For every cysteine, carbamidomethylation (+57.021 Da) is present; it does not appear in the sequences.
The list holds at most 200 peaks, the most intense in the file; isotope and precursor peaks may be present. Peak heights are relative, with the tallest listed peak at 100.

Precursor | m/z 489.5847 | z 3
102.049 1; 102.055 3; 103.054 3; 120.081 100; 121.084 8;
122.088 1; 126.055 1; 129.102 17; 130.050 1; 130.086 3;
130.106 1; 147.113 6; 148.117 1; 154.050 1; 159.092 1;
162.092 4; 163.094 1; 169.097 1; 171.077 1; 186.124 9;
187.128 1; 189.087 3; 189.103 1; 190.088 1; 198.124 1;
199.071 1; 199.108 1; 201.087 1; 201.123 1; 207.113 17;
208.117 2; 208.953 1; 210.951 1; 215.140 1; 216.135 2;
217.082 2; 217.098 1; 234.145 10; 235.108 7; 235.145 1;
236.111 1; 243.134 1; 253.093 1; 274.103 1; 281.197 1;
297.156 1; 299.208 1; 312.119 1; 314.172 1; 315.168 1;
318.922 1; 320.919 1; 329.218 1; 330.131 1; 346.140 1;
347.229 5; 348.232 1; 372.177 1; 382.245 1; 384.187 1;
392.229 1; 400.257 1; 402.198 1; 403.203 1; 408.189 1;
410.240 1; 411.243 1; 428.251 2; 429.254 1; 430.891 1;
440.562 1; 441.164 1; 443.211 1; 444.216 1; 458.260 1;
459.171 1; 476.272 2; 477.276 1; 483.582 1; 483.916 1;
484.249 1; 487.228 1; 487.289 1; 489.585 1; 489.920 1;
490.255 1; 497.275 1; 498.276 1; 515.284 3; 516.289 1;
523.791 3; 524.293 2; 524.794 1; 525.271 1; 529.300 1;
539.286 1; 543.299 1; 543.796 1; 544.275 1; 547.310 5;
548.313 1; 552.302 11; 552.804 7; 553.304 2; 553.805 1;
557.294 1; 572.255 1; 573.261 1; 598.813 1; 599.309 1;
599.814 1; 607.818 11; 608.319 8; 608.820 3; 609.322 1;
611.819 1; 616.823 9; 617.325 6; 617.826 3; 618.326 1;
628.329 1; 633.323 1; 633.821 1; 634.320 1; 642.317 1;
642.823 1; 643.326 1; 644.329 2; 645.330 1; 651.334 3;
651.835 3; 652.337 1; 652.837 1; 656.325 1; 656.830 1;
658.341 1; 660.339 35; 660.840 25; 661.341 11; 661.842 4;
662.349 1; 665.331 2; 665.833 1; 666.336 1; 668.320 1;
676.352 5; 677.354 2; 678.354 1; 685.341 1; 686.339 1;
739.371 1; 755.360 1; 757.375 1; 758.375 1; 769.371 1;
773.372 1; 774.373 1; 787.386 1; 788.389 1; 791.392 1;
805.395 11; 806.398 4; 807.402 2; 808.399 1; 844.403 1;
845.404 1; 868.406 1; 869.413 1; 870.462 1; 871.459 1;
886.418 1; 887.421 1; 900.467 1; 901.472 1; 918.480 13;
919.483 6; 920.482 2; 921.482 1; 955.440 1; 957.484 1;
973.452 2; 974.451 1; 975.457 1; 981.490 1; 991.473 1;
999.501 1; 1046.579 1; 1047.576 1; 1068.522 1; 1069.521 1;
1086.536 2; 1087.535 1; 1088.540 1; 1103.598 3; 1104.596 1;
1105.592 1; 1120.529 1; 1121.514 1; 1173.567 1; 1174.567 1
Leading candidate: FSEGKLEEAELSK [secure]
Modifications: none
Formula: C64H103N15O24
Calculated mass: 1465.7300 Da
Matched intensity: 86%
Bonds covered: 12 of 12
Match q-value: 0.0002
Measured neutral mass: 1465.732 Da
Ions assigned:
y1: 147.113
y2: 234.145
y3: 347.229
y4: 476.272
y5: 547.310
y6: 676.352
y7: 805.395
y8: 918.480
y9: 1046.579
y9++: 523.791
y10: 1103.598
y10++: 552.302
y11++: 616.823
y12++: 660.339
y12+++: 440.562
b2: 235.108
b7: 791.392
b9: 991.473
y1-H2O: 129.102
y1-NH3: 130.086
y2-H2O: 216.135
y3-H2O: 329.218
y4-H2O: 458.260
y5-H2O: 529.300
y6-H2O: 658.341
y7-H2O: 787.386
y8-H2O: 900.467
y10-H2O++: 543.299
y11-H2O++: 607.818
y12-H2O++: 651.334
b2-H2O: 217.098
b3-H2O: 346.140
a2: 207.113
precursor-H2O+++: 483.582
precursor+++: 489.585
internal GK: 186.124
internal SE-CO: 189.087
internal SE-H2O: 199.071
internal EA: 201.087
internal LS: 201.123
internal LE-CO: 215.140
internal SE: 217.082
internal LE: 243.134
internal SEG: 274.103
internal EGK-H2O: 297.156
internal GKL: 299.208
internal EEA-H2O: 312.119
internal AEL: 314.172
internal EGK: 315.168
internal EEA: 330.131
internal LEE: 372.177
internal SEGK: 402.198
internal EGKL: 428.251
internal LEEA: 443.211
internal EEAE: 459.171
E immonium: 102.055
F immonium: 120.081
F immonium 13C: 121.084
F immonium 13C2: 122.088
y1-H2O 13C: 130.106
y1 13C: 148.117
internal GK 13C: 187.128
internal SE-CO 13C: 190.088
a2 13C: 208.117
b2 13C: 236.111
y3 13C: 348.232
internal SEGK 13C: 403.203
internal EGKL 13C: 429.254
internal LEEA 13C: 444.216
y4 13C: 477.276
precursor-H2O+++ 13C: 483.916
precursor-H2O+++ 13C2: 484.249
precursor+++ 13C: 489.920
precursor+++ 13C2: 490.255
y9++ 13C: 524.293
y9++ 13C2: 524.794
y10-H2O++ 13C: 543.796
y5 13C: 548.313
y10++ 13C: 552.804
y10++ 13C2: 553.304
y10++ 13C3: 553.805
y11-H2O++ 13C: 608.319
y11-H2O++ 13C2: 608.820
y11-H2O++ 13C3: 609.322
y11++ 13C: 617.325
y11++ 13C2: 617.826
y11++ 13C3: 618.326
y12-H2O++ 13C: 651.835
y12-H2O++ 13C2: 652.337
y12-H2O++ 13C3: 652.837
y12++ 13C: 660.840
y12++ 13C2: 661.341
y12++ 13C3: 661.842
y6 13C: 677.354
y6 13C2: 678.354
y7-H2O 13C: 788.389
y7 13C: 806.398
y7 13C2: 807.402
y7 13C3: 808.399
y8-H2O 13C: 901.472
y8 13C: 919.483
y8 13C2: 920.482
y8 13C3: 921.482
y9 13C: 1047.576
y10 13C: 1104.596
y10 13C2: 1105.592

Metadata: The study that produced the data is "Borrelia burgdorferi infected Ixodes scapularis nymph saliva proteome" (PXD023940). Sample details: organism: Ixodes scapularis; material: saliva. Protease used: trypsin. The instrument in this experiment was Q Exactive.